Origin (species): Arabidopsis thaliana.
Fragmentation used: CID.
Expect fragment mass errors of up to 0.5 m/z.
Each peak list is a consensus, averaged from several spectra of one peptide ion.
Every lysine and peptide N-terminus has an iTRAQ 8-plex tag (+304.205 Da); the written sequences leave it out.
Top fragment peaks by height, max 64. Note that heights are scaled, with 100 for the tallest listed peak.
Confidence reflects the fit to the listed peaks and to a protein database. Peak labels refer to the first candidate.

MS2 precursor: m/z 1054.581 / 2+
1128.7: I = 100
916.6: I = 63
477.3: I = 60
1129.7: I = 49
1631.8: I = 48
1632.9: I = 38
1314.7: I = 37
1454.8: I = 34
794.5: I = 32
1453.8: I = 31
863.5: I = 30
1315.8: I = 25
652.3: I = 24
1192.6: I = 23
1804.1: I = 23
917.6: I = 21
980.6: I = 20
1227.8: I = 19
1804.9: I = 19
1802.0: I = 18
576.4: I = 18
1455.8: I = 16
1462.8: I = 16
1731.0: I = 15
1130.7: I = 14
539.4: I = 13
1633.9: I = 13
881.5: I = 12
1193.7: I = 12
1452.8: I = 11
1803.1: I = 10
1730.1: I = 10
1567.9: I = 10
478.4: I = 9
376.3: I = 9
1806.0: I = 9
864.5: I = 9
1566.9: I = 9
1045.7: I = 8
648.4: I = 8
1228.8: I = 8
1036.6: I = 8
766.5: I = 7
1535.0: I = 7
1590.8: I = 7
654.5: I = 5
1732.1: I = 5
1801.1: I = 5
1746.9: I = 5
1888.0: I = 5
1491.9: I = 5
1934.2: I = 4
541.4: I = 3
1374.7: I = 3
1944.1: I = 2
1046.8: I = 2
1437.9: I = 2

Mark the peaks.
916.6 = y8, 1128.7 = y10, 1227.8 = y11, 1314.7 = y12, 1631.8 = y15, 1746.9 = y16, 477.3 = b2, 576.4 = b3, 794.5 = b5, 881.5 = b6, 980.6 = b7, 1192.6 = b9, 1491.9 = b12, 1590.8 = b13, 1934.2 = b16, 863.5 = b6-H2O, 1374.7 = b11-H2O, 766.5 = a5, 1045.7 = precursor-H2O++, 478.4 = b2 13C, 864.5 = b6-H2O 13C, 917.6 = y8 13C, 1129.7 = y10 13C, 1193.7 = b9 13C, 1228.8 = y11 13C, 1315.8 = y12 13C, 1632.9 = y15 13C

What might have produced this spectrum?
GDVAFSVPDSLVVTLER 0.99